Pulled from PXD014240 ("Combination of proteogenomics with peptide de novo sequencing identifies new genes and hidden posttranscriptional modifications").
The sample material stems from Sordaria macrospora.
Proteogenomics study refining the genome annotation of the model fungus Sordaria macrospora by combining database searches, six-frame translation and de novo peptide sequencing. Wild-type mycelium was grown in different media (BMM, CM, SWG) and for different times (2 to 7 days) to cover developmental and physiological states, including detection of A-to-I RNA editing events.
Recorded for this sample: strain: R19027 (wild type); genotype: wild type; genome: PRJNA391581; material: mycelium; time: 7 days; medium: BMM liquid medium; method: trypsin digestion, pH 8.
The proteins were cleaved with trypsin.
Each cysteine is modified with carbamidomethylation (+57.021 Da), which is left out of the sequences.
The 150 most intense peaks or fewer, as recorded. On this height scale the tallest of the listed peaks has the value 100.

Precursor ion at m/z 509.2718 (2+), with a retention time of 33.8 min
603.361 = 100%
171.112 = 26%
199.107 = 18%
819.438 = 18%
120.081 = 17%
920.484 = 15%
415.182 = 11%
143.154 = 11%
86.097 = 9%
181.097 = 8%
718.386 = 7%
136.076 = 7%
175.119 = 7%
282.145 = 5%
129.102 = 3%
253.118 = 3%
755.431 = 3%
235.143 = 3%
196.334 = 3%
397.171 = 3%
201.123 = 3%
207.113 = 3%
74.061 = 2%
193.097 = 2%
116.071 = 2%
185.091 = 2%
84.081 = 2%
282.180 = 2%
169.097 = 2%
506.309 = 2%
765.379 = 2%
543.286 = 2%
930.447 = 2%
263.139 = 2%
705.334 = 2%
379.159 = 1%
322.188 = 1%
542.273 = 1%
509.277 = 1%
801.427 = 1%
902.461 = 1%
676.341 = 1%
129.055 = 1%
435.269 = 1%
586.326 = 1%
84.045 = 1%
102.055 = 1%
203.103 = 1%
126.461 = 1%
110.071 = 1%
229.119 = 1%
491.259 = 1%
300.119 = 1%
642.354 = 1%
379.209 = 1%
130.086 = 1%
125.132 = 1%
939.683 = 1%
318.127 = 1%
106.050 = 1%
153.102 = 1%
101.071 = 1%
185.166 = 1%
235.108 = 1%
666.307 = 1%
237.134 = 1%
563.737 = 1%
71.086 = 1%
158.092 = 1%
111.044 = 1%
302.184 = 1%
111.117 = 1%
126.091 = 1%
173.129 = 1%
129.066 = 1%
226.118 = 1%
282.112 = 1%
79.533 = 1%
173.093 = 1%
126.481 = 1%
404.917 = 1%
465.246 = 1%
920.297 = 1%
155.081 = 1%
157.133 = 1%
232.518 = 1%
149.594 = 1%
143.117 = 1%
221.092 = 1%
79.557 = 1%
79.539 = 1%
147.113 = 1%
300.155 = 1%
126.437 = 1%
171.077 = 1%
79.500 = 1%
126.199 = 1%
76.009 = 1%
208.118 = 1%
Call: PTTDPAIFR (near certain)
Chemical formula: C46H72N12O14 | Theoretical neutral mass: 1016.5291 Da | Intensity explained: 73% | Cleavages seen: 8 of 8 | From protein: protein-ribulosamine 3-kinase (SMACR_08907, A0A8S8ZDA6) | Residues: 3-11 | Protein's organism: Sordaria macrospora | Precursor neutral mass: 1016.529 Da | Cleavage: one end was not made by the enzyme
Explained peaks: {"74.061": "Imm-T", "86.097": "Imm-L/I", "120.081": "Imm-F", "158.092": "y1-NH3", "169.097": "int. PA", "171.112": "a2", "175.119": "y1", "181.097": "b2-H2O", "185.091": "int. TT-H2O", "199.107": "b2", "203.103": "int. TT", "282.145": "b3-H2O", "282.180": "int. PAI", "300.119": "int. TTD-H2O", "300.155": "b3", "302.184": "y5^2+", "318.127": "int. TTD", "322.188": "y2", "397.171": "b4-H2O", "415.182": "b4", "435.269": "y3", "506.309": "y4", "603.361": "y5", "718.386": "y6", "801.427": "y7-H2O", "819.438": "y7", "902.461": "y8-H2O", "920.484": "y8"}